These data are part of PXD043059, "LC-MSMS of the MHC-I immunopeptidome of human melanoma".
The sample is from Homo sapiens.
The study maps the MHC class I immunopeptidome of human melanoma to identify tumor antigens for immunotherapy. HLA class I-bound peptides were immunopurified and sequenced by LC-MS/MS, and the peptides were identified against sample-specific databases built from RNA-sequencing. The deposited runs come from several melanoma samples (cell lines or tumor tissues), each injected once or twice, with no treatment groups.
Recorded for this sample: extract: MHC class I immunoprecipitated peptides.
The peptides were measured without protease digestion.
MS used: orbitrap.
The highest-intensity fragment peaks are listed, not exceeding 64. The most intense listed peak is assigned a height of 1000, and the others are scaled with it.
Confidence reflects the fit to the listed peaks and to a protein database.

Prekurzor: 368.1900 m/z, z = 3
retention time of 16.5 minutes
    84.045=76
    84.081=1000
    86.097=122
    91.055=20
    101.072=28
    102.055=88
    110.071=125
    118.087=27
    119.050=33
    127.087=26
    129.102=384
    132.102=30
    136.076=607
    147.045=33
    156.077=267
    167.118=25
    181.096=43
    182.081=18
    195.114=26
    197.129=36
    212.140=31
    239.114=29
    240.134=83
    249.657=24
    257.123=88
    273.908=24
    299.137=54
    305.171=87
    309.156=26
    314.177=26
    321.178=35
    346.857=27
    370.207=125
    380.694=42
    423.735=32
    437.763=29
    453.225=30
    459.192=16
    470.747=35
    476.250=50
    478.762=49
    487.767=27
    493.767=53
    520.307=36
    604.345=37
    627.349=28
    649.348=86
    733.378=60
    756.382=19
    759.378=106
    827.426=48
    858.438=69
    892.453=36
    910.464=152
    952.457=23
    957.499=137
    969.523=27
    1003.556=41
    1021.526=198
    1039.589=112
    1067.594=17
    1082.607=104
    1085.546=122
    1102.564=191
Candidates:
1) KM(ox)AEEKLTH (99%)
Modified residues: oxidation on M2; Molecular formula: C46H79N13O16S; Calculated mass: 1101.5488 Da; Precursor error: -0.6 ppm; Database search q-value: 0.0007; Protein: Stathmin (STMN1, P16949); Neutral mass: 1101.548 Da
What each peak is: 84.045 = immonium E-H2O, 84.081 = immonium K-NH3, 86.097 = immonium L/I, 102.055 = immonium E, 110.071 = immonium H, 156.077 = y1, 212.140 = b2-CH4SO, 239.114 = y2-H2O, 249.657 = y4^2, 257.123 = y2, 305.171 = y5-H2O^2, 314.177 = y5^2, 346.857 = precursor-CH4SO^3, 370.207 = y3, 459.192 = b4-NH3, 627.349 = y5, 756.382 = y6, 827.426 = y7, 910.464 = y8-CH4SO